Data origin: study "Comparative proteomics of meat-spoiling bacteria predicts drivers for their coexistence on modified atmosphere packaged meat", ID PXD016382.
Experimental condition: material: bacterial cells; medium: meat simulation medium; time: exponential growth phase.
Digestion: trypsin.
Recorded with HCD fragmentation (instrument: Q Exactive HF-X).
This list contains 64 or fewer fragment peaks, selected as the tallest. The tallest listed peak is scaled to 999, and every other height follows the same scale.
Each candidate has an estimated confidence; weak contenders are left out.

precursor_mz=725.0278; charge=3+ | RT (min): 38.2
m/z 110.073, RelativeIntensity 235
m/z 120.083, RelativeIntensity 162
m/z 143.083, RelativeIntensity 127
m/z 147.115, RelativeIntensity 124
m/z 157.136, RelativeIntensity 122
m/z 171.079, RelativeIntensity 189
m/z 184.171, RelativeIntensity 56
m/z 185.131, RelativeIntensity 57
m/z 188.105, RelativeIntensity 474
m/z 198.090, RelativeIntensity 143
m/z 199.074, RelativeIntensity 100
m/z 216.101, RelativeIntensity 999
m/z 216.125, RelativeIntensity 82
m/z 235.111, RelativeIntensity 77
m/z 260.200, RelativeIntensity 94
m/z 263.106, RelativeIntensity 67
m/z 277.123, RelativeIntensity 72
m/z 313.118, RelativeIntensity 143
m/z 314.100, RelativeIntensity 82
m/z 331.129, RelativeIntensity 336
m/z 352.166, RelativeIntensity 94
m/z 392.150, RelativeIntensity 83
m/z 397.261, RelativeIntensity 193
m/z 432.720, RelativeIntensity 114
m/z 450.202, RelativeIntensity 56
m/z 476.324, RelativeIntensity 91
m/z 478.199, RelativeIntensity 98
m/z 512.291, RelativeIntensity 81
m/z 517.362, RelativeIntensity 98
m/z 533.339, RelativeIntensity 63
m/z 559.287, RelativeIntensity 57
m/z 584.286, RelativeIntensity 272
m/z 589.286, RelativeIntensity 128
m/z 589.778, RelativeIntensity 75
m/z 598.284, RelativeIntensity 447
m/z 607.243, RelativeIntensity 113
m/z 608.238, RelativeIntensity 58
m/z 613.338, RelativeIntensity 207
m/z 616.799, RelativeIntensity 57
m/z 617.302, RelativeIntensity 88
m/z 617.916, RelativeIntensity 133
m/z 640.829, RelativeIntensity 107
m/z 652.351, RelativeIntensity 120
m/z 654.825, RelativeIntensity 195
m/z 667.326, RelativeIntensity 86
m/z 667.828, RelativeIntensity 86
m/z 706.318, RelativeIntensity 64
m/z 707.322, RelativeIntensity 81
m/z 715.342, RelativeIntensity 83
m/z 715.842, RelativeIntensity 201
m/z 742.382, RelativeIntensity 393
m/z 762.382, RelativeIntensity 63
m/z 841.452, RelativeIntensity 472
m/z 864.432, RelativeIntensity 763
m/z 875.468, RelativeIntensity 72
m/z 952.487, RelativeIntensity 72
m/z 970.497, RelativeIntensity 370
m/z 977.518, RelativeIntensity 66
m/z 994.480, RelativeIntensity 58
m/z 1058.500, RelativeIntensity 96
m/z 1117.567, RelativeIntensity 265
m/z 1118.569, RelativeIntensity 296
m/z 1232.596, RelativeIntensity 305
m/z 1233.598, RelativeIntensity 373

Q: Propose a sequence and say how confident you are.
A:
1. EGVGSPAKNTDFEVETDHLK: 0.99

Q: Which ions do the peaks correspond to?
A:
110.073 imm(H)
120.083 imm(F)
147.115 y1+
260.200 y2+
313.118 NTD-H2O internal
331.129 NTD internal
392.150 DFE internal
397.261 y3+
478.199 NTDF internal
512.291 y4+
559.287 y9++
613.338 y5+
616.799 y10++
667.326 y11++
667.828 y11++ isotope
715.342 y12-H2O++
742.382 y6+
841.452 y7+
952.487 y8-H2O+
970.497 y8+
1117.567 y9+
1118.569 y9+ isotope
1232.596 y10+
1233.598 y10+ isotope

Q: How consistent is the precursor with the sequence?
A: Compared with the calculated m/z (725.0184), the error amounts to +12.9 ppm.

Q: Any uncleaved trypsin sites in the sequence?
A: 1 skipped, after K8.

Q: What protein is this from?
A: DNA-binding response regulator (CKN69_01400, A0A2R7ZYJ2, Carnobacterium divergens), residues 127 to 146.

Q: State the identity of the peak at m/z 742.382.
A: Peak m/z 742.382 -> y6+: the last 6 residues (ETDHLK), charge 1+.